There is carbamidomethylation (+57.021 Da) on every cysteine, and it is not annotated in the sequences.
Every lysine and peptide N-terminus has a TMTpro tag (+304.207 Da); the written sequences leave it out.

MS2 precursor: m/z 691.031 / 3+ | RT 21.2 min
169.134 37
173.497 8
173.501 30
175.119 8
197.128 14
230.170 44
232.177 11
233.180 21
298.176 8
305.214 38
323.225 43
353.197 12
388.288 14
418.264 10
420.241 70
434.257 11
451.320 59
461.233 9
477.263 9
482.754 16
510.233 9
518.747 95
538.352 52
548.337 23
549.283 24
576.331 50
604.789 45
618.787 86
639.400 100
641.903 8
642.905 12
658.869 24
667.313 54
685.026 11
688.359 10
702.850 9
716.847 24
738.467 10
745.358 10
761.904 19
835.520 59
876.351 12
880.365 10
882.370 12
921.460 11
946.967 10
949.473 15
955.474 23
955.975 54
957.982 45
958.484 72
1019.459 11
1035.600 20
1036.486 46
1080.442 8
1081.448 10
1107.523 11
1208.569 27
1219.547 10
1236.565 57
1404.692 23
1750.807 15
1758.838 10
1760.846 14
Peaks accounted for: 451.320 -> y1+ +K; 538.352 -> y2+ +S; 639.400 -> y3+ +T; 738.467 -> y4+ +V; 835.520 -> y5+ +P; 418.264 -> y5++; 1035.600 -> y7+ +AE; 761.904 -> y11++; 434.257 -> b1+ +E; 549.283 -> b2+ +D; 353.197 -> b3++ +R; 921.460 -> b5+ +SE; 461.233 -> b5++; 1036.486 -> b6+ +D; 518.747 -> b6++; 1107.523 -> b7+ +A; 1236.565 -> b8+ +E; 618.787 -> b8++; 667.313 -> b9++ +P; 716.847 -> b10++ +V; 688.359 -> b3-NH3+; 1019.459 -> b6-NH3+; 510.233 -> b6-NH3++; 1219.547 -> b8-NH3+; 1208.569 -> a8+; 685.026 -> p-H2O+++; 169.134 -> internal-PV-CO; 197.128 -> internal-PV; 298.176 -> internal-PVT; 305.214 -> tag ion
Best hit: EDRSEDAEPVTSK (99%)
Modifications: only the fixed ones
Calculated monoisotopic mass: 2070.0726 Da
Share of listed intensity explained: 54%
Bond coverage: 11 of 12
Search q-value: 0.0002
Protein match: ENAH, actin regulator (Enah, A0A8I6GMP8)
Location: 708-720
Species: Rattus norvegicus
Neutral mass: 2070.071 Da
Residues whose order the peaks leave open: S4-E5

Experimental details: The sample material stems from Rattus norvegicus. The sample: material: whole brain. enzyme=trypsin. Acquired on Orbitrap Fusion with HCD.